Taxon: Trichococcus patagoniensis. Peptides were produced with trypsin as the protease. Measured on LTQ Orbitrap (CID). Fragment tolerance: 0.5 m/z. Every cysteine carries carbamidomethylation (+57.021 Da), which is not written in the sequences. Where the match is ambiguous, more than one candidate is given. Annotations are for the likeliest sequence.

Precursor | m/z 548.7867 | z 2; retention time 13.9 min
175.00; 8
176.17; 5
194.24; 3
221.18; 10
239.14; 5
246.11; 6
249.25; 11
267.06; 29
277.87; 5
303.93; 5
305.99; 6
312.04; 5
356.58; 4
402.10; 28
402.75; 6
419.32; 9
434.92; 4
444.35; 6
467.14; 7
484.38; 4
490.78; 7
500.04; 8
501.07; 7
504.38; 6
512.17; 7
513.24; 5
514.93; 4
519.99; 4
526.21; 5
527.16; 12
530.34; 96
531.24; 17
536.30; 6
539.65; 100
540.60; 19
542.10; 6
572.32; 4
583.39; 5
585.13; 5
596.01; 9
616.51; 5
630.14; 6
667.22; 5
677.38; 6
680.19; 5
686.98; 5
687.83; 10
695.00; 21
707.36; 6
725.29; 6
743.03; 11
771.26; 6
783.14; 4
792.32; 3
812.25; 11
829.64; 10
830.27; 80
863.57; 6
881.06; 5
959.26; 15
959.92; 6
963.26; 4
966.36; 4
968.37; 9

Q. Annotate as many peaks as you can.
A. 402.10 (y(4)), 630.14 (y(6)), 743.03 (y(7)), 830.27 (y(8)), 959.26 (y(9)), 267.06 (b(2)), 467.14 (b(4)), 596.01 (b(5)), 695.00 (b(6)), 792.32 (b(7)), 725.29 (y(7)-18), 812.25 (y(8)-18), 539.65 (precursor-18^2+)

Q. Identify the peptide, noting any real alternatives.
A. HESLEVPASK
How sure: confident